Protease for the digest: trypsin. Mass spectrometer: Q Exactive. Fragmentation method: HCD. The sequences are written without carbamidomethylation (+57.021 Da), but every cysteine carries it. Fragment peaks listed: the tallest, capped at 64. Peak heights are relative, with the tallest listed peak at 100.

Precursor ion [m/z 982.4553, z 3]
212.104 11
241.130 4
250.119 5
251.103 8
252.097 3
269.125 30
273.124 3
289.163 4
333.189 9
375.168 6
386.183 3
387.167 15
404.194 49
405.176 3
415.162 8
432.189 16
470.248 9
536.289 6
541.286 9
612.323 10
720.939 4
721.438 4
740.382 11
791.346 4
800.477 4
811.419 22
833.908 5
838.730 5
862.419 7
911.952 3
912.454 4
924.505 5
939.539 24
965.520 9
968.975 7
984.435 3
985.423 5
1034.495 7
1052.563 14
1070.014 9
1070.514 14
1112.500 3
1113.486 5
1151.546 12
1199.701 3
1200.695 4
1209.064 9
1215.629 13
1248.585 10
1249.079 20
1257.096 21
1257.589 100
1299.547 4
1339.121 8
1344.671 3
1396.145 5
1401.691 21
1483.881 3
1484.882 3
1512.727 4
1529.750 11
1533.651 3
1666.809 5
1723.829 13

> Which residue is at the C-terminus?
Arginine [R].

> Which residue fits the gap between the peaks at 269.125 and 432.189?
Taking the difference yields 163.064, in agreement with tyrosine (Y), residue mass 163.063.

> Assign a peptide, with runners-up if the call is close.
GPNYPN[Deamidated]YAMNVGHQGEYAGIAQAAHSAR
Estimated probability: 0.99

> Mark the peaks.
333.189 [y3]; 470.248 [y4]; 541.286 [y5]; 612.323 [y6]; 740.382 [y7]; 811.419 [y8]; 924.505 [y9]; 1052.563 [y11]; 1215.629 [y12]; 1344.671 [y13]; 1401.691 [y14]; 1529.750 [y15]; 1666.809 [y16]; 833.908 [y16^2]; 1723.829 [y17]; 862.419 [y17^2]; 911.952 [y18^2]; 968.975 [y19^2]; 1034.495 [y20^2]; 1070.014 [y21^2]; 1151.546 [y22^2]; 1209.064 [y23^2]; 1257.589 [y24^2]; 1339.121 [y25^2]; 1396.145 [y26^2]; 269.125 [b3]; 432.189 [b4]; 1512.727 [y15-NH3]; 1248.585 [y24-H2O^2]; 1249.079 [y24-NH3^2]; 252.097 [b3-NH3]; 415.162 [b4-NH3]; 241.130 [a3]; 404.194 [a4]; 212.104 [int(PN)]; 375.168 [int(PNY)]; 912.454 [y18^2 iso1]; 1070.514 [y21^2 iso1]

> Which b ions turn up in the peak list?
b3 and b4.